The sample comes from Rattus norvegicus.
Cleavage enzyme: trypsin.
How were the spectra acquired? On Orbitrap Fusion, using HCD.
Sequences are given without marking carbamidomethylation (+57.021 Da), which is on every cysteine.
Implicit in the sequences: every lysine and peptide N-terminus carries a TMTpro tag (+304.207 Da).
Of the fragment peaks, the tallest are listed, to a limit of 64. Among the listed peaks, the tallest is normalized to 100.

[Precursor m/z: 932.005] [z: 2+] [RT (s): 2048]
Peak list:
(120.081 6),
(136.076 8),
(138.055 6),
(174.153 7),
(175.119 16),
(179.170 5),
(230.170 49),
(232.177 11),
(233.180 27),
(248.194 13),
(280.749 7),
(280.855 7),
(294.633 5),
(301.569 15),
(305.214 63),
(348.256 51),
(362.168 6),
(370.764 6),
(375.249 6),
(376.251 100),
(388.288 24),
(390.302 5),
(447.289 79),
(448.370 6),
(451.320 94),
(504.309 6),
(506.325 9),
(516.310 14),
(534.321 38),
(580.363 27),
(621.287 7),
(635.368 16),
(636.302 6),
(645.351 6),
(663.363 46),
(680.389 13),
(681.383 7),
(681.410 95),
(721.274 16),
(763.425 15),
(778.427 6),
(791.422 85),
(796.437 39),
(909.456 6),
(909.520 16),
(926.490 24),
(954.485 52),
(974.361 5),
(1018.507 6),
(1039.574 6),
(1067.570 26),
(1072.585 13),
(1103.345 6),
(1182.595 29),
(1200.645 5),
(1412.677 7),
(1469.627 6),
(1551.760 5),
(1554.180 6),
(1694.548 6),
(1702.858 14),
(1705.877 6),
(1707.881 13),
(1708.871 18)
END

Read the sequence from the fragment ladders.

From precursor m/z 932.005 and charge 2+, the neutral mass comes to 1861.995 Da.

Start at 19.018 (water plus a proton) and follow the y series from the C-terminus:
y1 451.320: +432.302 = K(+304.21)
y2 580.363: +129.043 = E
y3 681.410: +101.047 = T
y4 796.437: +115.027 = D
y5 909.520: +113.083 = L/I
y6 1072.585: +163.065 = Y
y7 1200.645: +128.060 = Q
The gap from the last y ion to the whole peptide (MH+) is 662.36, which corresponds to residues not identified by this step

Beginning at a proton (1.007), read the b ions from the N-terminus:
b1 376.251: +375.244 = A with the terminal +304.21
b2 447.289: +71.038 = A
b3 534.321: +87.032 = S
b4 663.363: +129.042 = E
b5 791.422: +128.059 = Q
b6 954.485: +163.063 = Y
b7 1067.570: +113.085 = L/I
b8 1182.595: +115.025 = D
b10 1412.677: +230.082 = maybe E + T; order not shown
Step from the final b ion to the whole peptide (MH+ - H2O): 432.32 = K(+304.21)

The spectrum is assigned to AASEQYIDTEK, calculated mass 1861.992 Da. The masses do not tell L from I, so that choice is not read from the ladders.

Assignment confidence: 99%
Peaks accounted for:
* 136.076 = Imm-Y
* 305.214 = cleaved tag
* 348.256 = a1
* 376.251 = b1
* 447.289 = b2
* 451.320 = y1
* 506.325 = a3
* 516.310 = b3-H2O
* 534.321 = b3
* 580.363 = y2
* 635.368 = a4
* 645.351 = b4-H2O
* 663.363 = b4
* 681.410 = y3
* 763.425 = a5
* 778.427 = y4-H2O
* 791.422 = b5
* 796.437 = y4
* 909.520 = y5
* 926.490 = a6
* 954.485 = b6
* 1039.574 = a7
* 1067.570 = b7
* 1072.585 = y6
* 1182.595 = b8
* 1200.645 = y7
* 1412.677 = b10